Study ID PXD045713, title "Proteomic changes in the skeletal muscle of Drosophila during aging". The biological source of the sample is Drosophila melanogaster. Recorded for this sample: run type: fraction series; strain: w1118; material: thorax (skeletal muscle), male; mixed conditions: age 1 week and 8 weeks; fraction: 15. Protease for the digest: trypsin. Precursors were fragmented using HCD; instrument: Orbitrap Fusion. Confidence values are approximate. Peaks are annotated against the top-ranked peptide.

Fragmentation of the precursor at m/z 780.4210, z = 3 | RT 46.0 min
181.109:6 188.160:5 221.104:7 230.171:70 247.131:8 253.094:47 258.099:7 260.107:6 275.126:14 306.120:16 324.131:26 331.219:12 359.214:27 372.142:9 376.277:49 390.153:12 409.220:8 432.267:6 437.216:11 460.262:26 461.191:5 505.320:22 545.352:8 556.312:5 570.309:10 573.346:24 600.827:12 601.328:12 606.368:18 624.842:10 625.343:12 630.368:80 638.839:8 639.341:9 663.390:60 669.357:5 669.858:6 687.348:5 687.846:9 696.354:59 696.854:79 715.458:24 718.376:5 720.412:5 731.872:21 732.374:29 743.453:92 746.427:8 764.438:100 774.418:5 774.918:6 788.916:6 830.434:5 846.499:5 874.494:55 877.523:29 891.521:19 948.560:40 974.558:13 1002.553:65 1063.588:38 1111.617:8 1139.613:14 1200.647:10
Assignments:
| m/z | ion |
|---|---|
| 376.277 | y1 |
| 505.320 | y2 |
| 606.368 | y3 |
| 663.390 | y4 |
| 764.438 | y5 |
| 877.523 | y6 |
| 948.560 | y7 |
| 1063.588 | y8 |
| 1200.647 | y9 |
| 600.827 | y9²⁺ |
| 669.357 | y10²⁺ |
| 359.214 | b1 |
| 460.262 | b2 |
| 573.346 | b3 |
| 630.368 | b4 |
| 743.453 | b5 |
| 874.494 | b6 |
| 1002.553 | b7 |
| 1139.613 | b8 |
| 570.309 | b8²⁺ |
| 638.839 | b9²⁺ |
| 696.354 | b10²⁺ |
| 731.872 | b11²⁺ |
| 746.427 | y5-H2O |
| 687.348 | b10-H2O²⁺ |
| 687.846 | b10-NH3²⁺ |
| 331.219 | a1 |
| 432.267 | a2 |
| 545.352 | a3 |
| 715.458 | a5 |
| 846.499 | a6 |
| 974.558 | a7 |
| 1111.617 | a8 |
| 774.418 | precursor-H2O³⁺ |
| 247.131 | int(HH-CO) |
| 253.094 | int(HD) |
| 260.107 | int(MQ) |
| 275.126 | int(HH) |
| 324.131 | int(HDA) |
| 390.153 | int(HHD) |
| 437.216 | int(HDAI) |
| 461.191 | int(HHDA) |
| 230.171 | whole tag |
| 601.328 | y9²⁺ 13C |
| 639.341 | b9²⁺ 13C |
| 669.858 | y10²⁺ 13C |
| 696.854 | b10²⁺ 13C |
| 732.374 | b11²⁺ 13C |
Interpretation: (tmt)-ETLGIMQHHDAITGTEK(tmt), probability 99%
Molecular formula: C95[13C]8H169N25[15N]2O32S; Monoisotopic mass: 2338.2357 Da; Mass error: +2.3 ppm; Intensity explained: 91%; Bonds covered: 16 of 16; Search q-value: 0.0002; Source protein: Alpha-mannosidase (LManII, Q8IPB7); Precursor neutral mass: 2338.241 Da